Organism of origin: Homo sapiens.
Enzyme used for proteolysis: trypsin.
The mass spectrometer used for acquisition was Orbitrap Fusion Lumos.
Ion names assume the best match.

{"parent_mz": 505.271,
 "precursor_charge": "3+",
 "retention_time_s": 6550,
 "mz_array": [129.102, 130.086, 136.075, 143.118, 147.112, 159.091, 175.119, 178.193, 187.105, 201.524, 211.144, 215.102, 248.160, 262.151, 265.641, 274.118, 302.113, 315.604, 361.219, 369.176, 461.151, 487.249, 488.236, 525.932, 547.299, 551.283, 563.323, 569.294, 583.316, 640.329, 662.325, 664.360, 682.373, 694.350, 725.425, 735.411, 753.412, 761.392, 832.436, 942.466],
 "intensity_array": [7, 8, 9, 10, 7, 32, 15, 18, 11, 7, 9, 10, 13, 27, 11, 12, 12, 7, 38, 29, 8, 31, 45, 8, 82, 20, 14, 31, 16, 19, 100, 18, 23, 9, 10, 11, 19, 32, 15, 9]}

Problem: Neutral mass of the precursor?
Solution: Multiplying (m/z − 1.00728) by 3 gives a neutral mass of 1512.791 Da.

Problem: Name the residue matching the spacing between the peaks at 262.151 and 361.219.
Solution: The gap comes to 99.068. The residue that fits is valine (V), residue mass 99.068.

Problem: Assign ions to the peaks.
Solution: 159.09 immonium W, 175.12 y1, 187.11 internal-VS, 211.14 b2, 215.10 internal-VD, 262.15 y2, 265.64 y4-NH3++, 274.12 internal-DW-CO, 302.11 internal-DW, 361.22 y3, 369.18 internal-PAAE, 547.30 y4, 551.28 b6-H2O, 569.29 b6, 662.33 y5, 664.36 b7-H2O, 682.37 b7, 753.41 b8, 761.39 y6, 832.44 y7

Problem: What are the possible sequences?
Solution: LPAAESLAVDWVSR
Posterior probability: 99%

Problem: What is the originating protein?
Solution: Low-density lipoprotein receptor-related protein 2 (LRP2, P98164), residues 3269 to 3282.

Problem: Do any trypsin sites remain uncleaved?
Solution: There are none.